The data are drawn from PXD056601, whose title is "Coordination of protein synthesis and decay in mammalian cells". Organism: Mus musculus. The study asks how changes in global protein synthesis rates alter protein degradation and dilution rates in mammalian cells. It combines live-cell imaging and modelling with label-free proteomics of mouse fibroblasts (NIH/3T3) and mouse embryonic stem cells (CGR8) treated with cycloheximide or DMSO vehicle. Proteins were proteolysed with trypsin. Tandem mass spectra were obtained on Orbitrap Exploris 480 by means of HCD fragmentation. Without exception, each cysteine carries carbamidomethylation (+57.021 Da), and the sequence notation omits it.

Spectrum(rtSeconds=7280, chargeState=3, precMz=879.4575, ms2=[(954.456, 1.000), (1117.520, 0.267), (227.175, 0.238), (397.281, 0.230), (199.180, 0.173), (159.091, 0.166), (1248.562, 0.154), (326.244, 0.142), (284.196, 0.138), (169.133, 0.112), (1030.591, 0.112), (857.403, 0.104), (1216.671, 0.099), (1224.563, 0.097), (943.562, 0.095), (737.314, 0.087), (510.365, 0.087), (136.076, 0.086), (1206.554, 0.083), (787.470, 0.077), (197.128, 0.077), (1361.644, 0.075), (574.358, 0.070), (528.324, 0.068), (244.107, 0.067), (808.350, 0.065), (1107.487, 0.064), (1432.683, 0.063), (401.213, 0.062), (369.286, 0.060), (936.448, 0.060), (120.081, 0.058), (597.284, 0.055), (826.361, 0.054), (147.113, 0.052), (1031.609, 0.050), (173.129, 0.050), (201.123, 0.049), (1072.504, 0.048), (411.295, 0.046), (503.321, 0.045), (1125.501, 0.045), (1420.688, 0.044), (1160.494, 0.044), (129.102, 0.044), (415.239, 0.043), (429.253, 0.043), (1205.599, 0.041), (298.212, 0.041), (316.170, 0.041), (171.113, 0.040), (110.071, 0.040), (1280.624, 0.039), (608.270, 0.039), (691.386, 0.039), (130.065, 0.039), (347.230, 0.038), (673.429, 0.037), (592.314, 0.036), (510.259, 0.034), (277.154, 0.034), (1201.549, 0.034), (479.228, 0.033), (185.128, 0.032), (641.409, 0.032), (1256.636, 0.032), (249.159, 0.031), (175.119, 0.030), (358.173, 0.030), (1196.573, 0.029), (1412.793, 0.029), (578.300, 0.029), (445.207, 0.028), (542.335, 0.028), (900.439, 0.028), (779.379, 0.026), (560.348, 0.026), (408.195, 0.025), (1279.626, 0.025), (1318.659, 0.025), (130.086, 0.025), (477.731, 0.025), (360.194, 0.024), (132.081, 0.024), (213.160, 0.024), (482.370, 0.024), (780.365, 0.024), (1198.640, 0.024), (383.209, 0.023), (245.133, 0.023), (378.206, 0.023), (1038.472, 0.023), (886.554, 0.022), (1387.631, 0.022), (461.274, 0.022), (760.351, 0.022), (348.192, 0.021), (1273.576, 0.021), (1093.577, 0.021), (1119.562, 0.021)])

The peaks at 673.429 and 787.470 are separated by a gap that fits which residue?
The step is 114.041; asparagine (N) has residue mass 114.043 and matches it.

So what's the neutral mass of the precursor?
It is 2635.351 Da, since (m/z − 1.00728) × 3 gives that value.

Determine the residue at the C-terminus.
The residue is lysine (K).

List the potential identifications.
GWVLGEHGDSSVPVWSGVNVAGVSLK
ID confidence: 99%
Other candidates: none close

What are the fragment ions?
H immonium 110.071, y1-H2O 129.102, y1-NH3 130.086, y1 147.113, W immonium 159.091, b2 244.107, y3 347.230, int. SGVN 358.173, int. PVW 383.209, y5 503.321, y6 574.358, y7 673.429, b7 779.379, y8 787.470, y10 943.562, y11 1030.591, b10 1038.472, b11-H2O 1107.487, b11 1125.501, a12 1196.573, b12-H2O 1206.554, y12 1216.671, b12 1224.563, y14 1412.793, b14 1420.688

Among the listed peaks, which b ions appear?
b2, b7, b10, b11, b12 and b14.